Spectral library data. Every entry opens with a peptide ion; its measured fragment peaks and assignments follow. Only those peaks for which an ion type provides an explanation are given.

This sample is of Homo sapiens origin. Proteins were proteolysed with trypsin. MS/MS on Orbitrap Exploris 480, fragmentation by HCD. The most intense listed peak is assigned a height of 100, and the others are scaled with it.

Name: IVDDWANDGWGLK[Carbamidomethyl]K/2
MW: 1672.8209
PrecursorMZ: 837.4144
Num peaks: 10
129.1022 81 y1-H2O
147.1114 46 y1
159.0921 90 imm W
185.1653 100 a2
213.1608 79 b2
332.2336 43 y2
443.2164 43 b4
502.3367 46 y4
745.4412 35 y6
1045.5391 98 y9
Est. probability: 0.90